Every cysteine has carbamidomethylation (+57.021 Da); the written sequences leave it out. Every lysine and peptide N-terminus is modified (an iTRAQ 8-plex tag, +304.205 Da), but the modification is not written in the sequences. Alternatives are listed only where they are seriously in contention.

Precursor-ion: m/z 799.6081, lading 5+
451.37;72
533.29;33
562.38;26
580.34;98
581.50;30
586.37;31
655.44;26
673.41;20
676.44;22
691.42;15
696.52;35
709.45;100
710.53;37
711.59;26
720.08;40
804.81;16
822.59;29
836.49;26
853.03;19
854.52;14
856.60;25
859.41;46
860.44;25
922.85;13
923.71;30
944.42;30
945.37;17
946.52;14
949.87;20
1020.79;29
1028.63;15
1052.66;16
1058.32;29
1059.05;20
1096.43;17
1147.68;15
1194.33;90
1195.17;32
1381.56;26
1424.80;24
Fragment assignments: 451.37 (y(1)); 580.34 (y(2)); 709.45 (y(3)); 822.59 (y(4)); 1147.68 (y(7)); 1020.79 (y(12)^2); 853.03 (y(17)^3); 533.29 (b(2)); 696.52 (b(3)); 859.41 (b(4)); 655.44 (b(8)^2); 720.08 (b(9)^2); 856.60 (b(11)^2); 1194.33 (b(15)^2); 562.38 (y(2)-H2O); 691.42 (y(3)-H2O); 581.50 (y(2) isotope); 710.53 (y(3) isotope); 860.44 (b(4) isotope)
Hits:
* DIYYSSM[+15.9949]EEICGGEKPYLSPDILEEK 0.90
PTMs: oxidation on M7 | Theoretical neutral mass: 3993.0043 Da | Precursor error: -0.0 ppm | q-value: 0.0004 | Observed mass: 3993.004 Da | Order not shown by the fragments: D1-I2, S5-E8, I10-C11, G12-E14, P16-S19, P20-I22

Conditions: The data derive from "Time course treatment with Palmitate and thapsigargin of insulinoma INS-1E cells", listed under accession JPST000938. The sample comes from Rattus rattus. Sample conditions: material: INS-1E insulinoma cells; strain: INS-1E. Proteins were cut into peptides with trypsin. Spectra were acquired by CID fragmentation; the instrument was LTQ Orbitrap Velos. Fragment m/z values are accurate only to about 0.5.